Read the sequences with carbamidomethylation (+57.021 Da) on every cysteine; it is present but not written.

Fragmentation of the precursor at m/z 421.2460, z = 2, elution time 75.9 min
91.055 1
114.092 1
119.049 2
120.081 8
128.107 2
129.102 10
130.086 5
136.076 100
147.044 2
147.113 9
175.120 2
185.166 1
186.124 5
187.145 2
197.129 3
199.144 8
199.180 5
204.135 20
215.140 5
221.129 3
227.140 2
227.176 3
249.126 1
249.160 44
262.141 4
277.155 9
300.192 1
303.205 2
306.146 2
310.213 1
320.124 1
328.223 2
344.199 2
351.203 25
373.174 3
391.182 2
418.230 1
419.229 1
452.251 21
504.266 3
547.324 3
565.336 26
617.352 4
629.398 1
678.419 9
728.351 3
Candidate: YLITFGK
How sure: very high, 99%
Modifications: none | Calculated mass: 840.4745 Da | Share of listed intensity explained: 86% | Protein's organism: Bombyx mori | Measured neutral mass: 840.477 Da | Residues the ladder does not order: none
Matched peaks:
147.113	y1
204.135	y2
351.203	y3
452.251	y4
565.336	y5
678.419	y6
277.155	b2
129.102	y1-18
130.086	y1-17
186.124	y2-18
547.324	y5-18
249.160	a2
187.145	internal IT-28
197.129	internal IT-18
199.180	internal LI-28
215.140	internal IT
221.129	internal TF-28
227.176	internal LI
249.126	internal TF
306.146	internal TFG
310.213	internal LIT-18
328.223	internal LIT
419.229	internal ITFG
120.081	immonium F
136.076	immonium Y

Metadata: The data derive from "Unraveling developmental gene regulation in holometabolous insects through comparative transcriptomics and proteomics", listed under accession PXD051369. The specimen is from Bombyx mori. The sample: material: whole animal; time: pupa, day 3 post-pupation; stage: pupa. The protease used was trypsin. Data were collected with HCD fragmentation on Orbitrap Exploris 480.